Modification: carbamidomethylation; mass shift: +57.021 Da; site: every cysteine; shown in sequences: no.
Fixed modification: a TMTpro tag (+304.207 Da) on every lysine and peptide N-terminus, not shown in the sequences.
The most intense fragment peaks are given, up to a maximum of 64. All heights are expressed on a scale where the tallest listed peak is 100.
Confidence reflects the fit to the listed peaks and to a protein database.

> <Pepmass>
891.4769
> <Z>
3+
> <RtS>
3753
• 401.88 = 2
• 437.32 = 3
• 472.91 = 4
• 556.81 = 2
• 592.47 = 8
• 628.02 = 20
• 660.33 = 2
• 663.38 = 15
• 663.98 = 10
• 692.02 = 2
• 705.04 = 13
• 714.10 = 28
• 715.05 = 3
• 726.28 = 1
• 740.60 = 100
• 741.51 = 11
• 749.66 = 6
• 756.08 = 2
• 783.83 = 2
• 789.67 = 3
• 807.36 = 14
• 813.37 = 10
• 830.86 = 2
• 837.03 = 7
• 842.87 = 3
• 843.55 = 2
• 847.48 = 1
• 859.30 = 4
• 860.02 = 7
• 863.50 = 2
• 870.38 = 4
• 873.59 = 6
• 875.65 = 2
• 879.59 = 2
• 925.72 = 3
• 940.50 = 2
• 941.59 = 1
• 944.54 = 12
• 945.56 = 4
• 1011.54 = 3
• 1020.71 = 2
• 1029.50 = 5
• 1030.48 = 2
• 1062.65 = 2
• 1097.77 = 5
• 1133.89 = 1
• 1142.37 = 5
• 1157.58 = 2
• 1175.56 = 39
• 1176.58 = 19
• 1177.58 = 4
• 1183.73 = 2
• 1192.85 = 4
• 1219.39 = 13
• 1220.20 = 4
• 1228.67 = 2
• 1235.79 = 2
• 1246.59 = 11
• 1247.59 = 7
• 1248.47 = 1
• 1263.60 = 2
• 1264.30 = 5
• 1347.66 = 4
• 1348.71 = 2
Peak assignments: 592.47 (b(12)++) | 628.02 (b(13)++) | 663.38 (b(14)++) | 705.04 (b(15)-H2O++) | 714.10 (b(15)++) | 740.60 (b(16)-H2O++) | 749.66 (b(16)++) | 859.30 (y(10)-NH3) | 873.59 (b(8)) | 944.54 (b(9)) | 945.56 (b(9) isotope) | 1011.54 (b(22)-H2O++) | 1097.77 (b(24)-H2O++) | 1142.37 (b(25)++) | 1175.56 (y(13)) | 1176.58 (y(13) isotope) | 1192.85 (b(26)++) | 1219.39 (b(27)-H2O++) | 1246.59 (y(14)) | 1247.59 (y(14) isotope) | 1347.66 (y(15)) | 1348.71 (y(15) isotope)
Candidate sequences:
1) AAAAAAAAAPAAAATAPTTAATTAATAAQ [probable, 90%]
Modified residues: only the fixed ones
Molecular formula: C107[13C]7H191N31[15N]2O40
Calculated monoisotopic mass: 2671.4102 Da
Mass error: -0.5 ppm
Bonds covered: 9 of 28
From protein: Signal recognition particle 14 kDa protein (SRP14, P37108)
Position in protein: 108-136
Neutral mass: 2671.409 Da
Order taken from the database: A1-A8, P10-A12, P17-A25, A27-Q29

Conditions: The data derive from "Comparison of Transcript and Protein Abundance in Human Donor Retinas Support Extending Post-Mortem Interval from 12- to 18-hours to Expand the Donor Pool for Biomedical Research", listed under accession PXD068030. Sample origin: Homo sapiens. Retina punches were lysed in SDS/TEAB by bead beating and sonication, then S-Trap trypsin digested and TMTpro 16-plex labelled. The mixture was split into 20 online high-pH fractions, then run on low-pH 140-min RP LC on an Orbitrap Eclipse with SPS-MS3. Sample conditions: material: retina (macular punch inferior to fovea); mixed in multiplex: post-mortem interval 12 h and 18 h, 7 donors; fraction: high pH fraction 23% acetonitrile. Proteolytic enzyme: trypsin. Tandem mass spectra were obtained on Orbitrap Eclipse by means of CID fragmentation. Fragment tolerance: 0.5 m/z.